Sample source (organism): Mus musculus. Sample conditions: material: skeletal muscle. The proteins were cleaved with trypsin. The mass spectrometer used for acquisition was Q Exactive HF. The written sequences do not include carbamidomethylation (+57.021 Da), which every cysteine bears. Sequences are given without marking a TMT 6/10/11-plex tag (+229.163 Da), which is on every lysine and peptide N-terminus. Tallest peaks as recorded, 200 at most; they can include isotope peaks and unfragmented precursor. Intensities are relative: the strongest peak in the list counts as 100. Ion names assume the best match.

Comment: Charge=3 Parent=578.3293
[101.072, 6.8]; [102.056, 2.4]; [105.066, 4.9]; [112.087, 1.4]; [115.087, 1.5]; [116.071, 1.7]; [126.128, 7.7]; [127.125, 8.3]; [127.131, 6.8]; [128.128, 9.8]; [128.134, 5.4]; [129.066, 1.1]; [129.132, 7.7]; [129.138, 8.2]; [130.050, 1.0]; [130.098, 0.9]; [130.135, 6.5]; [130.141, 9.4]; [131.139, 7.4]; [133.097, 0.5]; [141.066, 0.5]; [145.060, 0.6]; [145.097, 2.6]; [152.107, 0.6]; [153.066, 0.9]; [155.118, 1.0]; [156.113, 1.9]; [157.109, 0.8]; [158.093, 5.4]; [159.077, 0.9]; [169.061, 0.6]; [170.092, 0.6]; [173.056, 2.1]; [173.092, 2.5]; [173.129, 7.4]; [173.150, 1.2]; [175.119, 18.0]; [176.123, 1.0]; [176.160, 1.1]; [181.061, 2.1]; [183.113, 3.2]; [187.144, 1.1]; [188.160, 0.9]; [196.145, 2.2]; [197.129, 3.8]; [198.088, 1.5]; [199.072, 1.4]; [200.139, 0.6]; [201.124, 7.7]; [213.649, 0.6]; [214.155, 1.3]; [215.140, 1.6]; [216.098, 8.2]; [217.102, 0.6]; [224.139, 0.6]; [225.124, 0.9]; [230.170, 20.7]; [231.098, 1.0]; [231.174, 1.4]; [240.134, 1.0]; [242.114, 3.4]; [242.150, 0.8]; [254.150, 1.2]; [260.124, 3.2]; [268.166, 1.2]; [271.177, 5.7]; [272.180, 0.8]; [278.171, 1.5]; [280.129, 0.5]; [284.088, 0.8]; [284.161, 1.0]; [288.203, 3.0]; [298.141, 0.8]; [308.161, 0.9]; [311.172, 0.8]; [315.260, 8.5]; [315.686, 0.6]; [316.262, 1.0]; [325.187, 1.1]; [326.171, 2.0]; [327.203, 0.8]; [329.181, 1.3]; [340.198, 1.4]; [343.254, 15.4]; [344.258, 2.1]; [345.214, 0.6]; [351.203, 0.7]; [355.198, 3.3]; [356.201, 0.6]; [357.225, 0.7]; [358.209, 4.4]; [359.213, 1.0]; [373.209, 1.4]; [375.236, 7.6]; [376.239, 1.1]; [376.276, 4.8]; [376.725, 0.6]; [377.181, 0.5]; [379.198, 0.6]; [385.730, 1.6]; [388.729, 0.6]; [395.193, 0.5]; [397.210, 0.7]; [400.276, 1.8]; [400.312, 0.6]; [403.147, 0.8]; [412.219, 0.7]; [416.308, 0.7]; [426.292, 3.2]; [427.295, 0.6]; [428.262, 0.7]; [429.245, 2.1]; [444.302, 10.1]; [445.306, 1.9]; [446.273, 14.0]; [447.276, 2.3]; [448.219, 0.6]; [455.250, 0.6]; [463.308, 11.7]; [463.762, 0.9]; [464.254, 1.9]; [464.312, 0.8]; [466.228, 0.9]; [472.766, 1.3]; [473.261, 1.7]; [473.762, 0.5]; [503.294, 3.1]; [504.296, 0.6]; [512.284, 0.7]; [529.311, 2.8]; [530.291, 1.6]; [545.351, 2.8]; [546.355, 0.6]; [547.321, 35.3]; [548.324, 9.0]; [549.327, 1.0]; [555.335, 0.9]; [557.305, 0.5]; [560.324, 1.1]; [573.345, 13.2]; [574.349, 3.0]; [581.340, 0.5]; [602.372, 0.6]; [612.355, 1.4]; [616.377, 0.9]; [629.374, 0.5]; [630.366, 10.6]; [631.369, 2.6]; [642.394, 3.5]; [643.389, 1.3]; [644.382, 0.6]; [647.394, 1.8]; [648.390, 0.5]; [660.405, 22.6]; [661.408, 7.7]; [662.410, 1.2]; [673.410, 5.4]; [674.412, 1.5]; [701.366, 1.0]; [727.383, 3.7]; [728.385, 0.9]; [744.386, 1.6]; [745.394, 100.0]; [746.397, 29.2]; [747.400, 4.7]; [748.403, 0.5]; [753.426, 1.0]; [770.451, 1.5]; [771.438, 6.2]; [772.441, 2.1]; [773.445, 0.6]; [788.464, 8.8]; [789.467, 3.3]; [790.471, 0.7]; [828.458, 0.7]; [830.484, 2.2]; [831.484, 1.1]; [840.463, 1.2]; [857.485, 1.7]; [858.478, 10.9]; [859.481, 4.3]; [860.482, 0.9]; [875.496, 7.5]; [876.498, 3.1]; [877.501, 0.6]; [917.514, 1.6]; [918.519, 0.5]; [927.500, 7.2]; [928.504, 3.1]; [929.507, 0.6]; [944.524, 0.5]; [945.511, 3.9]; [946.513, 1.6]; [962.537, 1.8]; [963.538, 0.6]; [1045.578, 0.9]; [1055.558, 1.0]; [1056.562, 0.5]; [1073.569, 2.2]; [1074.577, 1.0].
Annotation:
- imm. Q, 101.072
- imm. E, 102.056
- imm. R-NH3, 112.087
- reporter ion, 126.128
- reporter ion, 127.125
- reporter ion, 127.131
- reporter ion, 128.128
- reporter ion, 128.134
- reporter ion, 129.132
- reporter ion, 129.138
- reporter ion, 130.135
- reporter ion, 130.141
- reporter ion, 131.139
- internal AS-H2O, 141.066
- internal GD-CO, 145.060
- internal TA-CO, 145.097
- y1-H2O, 157.109
- y1-NH3, 158.093
- internal AS, 159.077
- internal GD, 173.056
- internal TA, 173.092
- internal LS-CO, 173.129
- y1, 175.119
- y1 M+1, 176.123
- internal LS-H2O, 183.113
- internal LT-CO, 187.144
- internal LT-H2O, 197.129
- internal SQ-H2O, 198.088
- internal LS, 201.124
- internal QL-CO, 214.155
- internal LT, 215.140
- internal SQ, 216.098
- internal SQ M+1, 217.102
- cleaved tag, 230.170
- internal TE, 231.098
- cleaved tag M+1, 231.174
- internal TAS-H2O, 242.114
- internal QL, 242.150
- internal TAS, 260.124
- y2-NH3, 271.177
- y2-NH3 M+1, 272.180
- y2, 288.203
- internal LSQ-H2O, 311.172
- a1, 315.260
- a1 M+1, 316.262
- internal LSQ, 329.181
- b1, 343.254
- b1 M+1, 344.258
- y3-H2O, 357.225
- y3-NH3, 358.209
- y3-NH3 M+1, 359.213
- internal LTAS, 373.209
- y3, 375.236
- y3 M+1, 376.239
- y7-H2O++, 385.730
- internal TEGD, 403.147
- a2, 416.308
- b2-H2O, 426.292
- b2-H2O M+1, 427.295
- y4-H2O, 428.262
- y4-NH3, 429.245
- b2, 444.302
- b2 M+1, 445.306
- y4, 446.273
- y4 M+1, 447.276
- y5-H2O, 529.311
- y5-NH3, 530.291
- a3, 545.351
- a3 M+1, 546.355
- y5, 547.321
- y5 M+1, 548.324
- y5 M+2, 549.327
- b3-H2O, 555.335
- b3, 573.345
- b3 M+1, 574.349
- a4, 602.372
- b4-H2O, 612.355
- b4, 630.366
- b4 M+1, 631.369
- y6-H2O, 642.394
- y6, 660.405
- y6 M+1, 661.408
- y6 M+2, 662.410
- b5-H2O, 727.383
- b5-H2O M+1, 728.385
- b5, 745.394
- b5 M+1, 746.397
- b5 M+2, 747.400
- b5 M+3, 748.403
- y7-H2O, 770.451
- y7-NH3, 771.438
- y7-NH3 M+1, 772.441
- y7-NH3 M+2, 773.445
- y7, 788.464
- y7 M+1, 789.467
- y7 M+2, 790.471
- a6, 830.484
- a6 M+1, 831.484
- b6-H2O, 840.463
- y8-H2O, 857.485
- b6, 858.478
- b6 M+1, 859.481
- b6 M+2, 860.482
- y8, 875.496
- y8 M+1, 876.498
- y8 M+2, 877.501
- a7, 917.514
- a7 M+1, 918.519
- b7-H2O, 927.500
- b7-H2O M+1, 928.504
- b7-H2O M+2, 929.507
- b7, 945.511
- b7 M+1, 946.513
- a8, 1045.578
- b8-H2O, 1055.558
- b8-H2O M+1, 1056.562
- b8, 1073.569
- b8 M+1, 1074.577
Candidate peptides:
1) ITEGDLSQLTASIR [99%]
PTMs: only the fixed ones
Formula: C71[13C]4H130N19[15N]O26
Matched intensity: 85%
Bonds covered: 13 of 13
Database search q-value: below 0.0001
From protein: Filamin-C (Flnc, Q8VHX6)
Species: Mus musculus
Neutral mass: 1731.966 Da